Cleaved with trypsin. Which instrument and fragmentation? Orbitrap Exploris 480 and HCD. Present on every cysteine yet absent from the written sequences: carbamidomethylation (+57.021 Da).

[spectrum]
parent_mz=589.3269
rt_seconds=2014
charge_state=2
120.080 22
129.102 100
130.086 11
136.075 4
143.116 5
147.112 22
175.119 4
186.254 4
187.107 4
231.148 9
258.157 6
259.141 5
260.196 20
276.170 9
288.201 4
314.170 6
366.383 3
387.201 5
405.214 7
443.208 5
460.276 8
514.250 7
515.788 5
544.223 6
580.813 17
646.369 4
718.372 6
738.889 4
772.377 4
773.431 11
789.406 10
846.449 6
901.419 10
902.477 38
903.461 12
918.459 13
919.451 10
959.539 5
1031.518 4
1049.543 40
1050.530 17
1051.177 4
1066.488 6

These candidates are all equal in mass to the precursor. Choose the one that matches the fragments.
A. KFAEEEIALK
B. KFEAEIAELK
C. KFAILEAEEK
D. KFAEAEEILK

Candidate B, KFEAEIAELK. In terms of matched b and y ions, the counts are 6 for A, 11 for B, 5 for C and 6 for D.

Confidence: 99%
Annotation: 120.080: imm. F, 129.102: y1-H2O, 130.086: y1-NH3, 147.112: y1, 258.157: b2-H2O, 259.141: b2-NH3, 260.196: y2, 276.170: b2, 314.170: internal AEI, 387.201: b3-H2O, 405.214: b3, 460.276: y4, 580.813: parent-NH3 2+, 718.372: b6, 772.377: b7-NH3, 773.431: y7, 789.406: b7, 901.419: b8-NH3, 902.477: y8, 918.459: b8, 1049.543: y9